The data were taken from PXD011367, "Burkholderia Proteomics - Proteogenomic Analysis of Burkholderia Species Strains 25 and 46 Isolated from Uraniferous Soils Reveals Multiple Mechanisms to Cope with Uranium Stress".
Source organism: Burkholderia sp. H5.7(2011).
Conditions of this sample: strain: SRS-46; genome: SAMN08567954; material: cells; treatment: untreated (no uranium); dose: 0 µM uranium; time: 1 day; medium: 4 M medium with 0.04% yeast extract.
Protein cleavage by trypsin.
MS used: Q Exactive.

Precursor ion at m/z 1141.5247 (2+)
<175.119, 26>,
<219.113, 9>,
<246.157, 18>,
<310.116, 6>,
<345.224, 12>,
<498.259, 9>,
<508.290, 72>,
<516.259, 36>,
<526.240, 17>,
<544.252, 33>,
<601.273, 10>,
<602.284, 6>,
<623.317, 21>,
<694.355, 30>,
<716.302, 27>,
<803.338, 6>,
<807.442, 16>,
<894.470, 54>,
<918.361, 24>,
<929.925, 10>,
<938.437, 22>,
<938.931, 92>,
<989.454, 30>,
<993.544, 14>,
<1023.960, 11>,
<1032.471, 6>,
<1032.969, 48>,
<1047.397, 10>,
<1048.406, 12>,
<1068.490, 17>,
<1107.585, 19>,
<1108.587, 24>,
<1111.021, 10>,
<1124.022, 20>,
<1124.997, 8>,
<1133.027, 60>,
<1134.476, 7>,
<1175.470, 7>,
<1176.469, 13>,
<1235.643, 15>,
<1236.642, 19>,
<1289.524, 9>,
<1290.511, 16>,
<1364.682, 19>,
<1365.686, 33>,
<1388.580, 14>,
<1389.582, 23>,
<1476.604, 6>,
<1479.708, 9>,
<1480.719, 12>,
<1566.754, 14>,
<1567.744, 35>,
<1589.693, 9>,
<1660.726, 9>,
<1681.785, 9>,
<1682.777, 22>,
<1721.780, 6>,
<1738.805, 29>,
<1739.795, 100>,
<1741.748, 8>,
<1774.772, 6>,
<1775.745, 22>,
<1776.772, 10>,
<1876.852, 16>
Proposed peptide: FASTHGDTDEQ(deam)DVALADYVAR
Confidence: 0.90
Could also be: none in contention
Modified residues: deamidation on Q11; Formula: C97H144N26O38; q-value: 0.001; Protein match: Chaperone protein HtpG (htpG, A0AAW3MNB6); Protein positions: 409-429; Residues whose order the peaks leave open: F1-A2, S3-T4, T8-A14
Fragment annotation:
<175.119, 26> y1,
<219.113, 9> b2,
<246.157, 18> y2,
<310.116, 6> internal HGD,
<345.224, 12> y3,
<498.259, 9> ?,
<508.290, 72> y4,
<516.259, 36> a5,
<526.240, 17> b5-H2O,
<544.252, 33> b5,
<601.273, 10> b6,
<602.284, 6> ?,
<623.317, 21> y5,
<694.355, 30> y6,
<716.302, 27> b7,
<803.338, 6> ?,
<807.442, 16> y7,
<894.470, 54> ?,
<918.361, 24> ?,
<929.925, 10> y17-NH3^2+,
<938.437, 22> y17^2+,
<938.931, 92> ?,
<989.454, 30> ?,
<993.544, 14> ?,
<1023.960, 11> y19-NH3^2+,
<1032.471, 6> y19^2+,
<1032.969, 48> ?,
<1047.397, 10> ?,
<1048.406, 12> ?,
<1068.490, 17> ?,
<1107.585, 19> ?,
<1108.587, 24> ?,
<1111.021, 10> ?,
<1124.022, 20> ?,
<1124.997, 8> ?,
<1133.027, 60> ?,
<1134.476, 7> ?,
<1175.470, 7> ?,
<1176.469, 13> ?,
<1235.643, 15> ?,
<1236.642, 19> ?,
<1289.524, 9> ?,
<1290.511, 16> ?,
<1364.682, 19> ?,
<1365.686, 33> ?,
<1388.580, 14> ?,
<1389.582, 23> ?,
<1476.604, 6> ?,
<1479.708, 9> ?,
<1480.719, 12> ?,
<1566.754, 14> y14,
<1567.744, 35> ?,
<1589.693, 9> ?,
<1660.726, 9> ?,
<1681.785, 9> y15,
<1682.777, 22> ?,
<1721.780, 6> y16-NH3,
<1738.805, 29> y16,
<1739.795, 100> ?,
<1741.748, 8> ?,
<1774.772, 6> b17,
<1775.745, 22> ?,
<1776.772, 10> ?,
<1876.852, 16> ?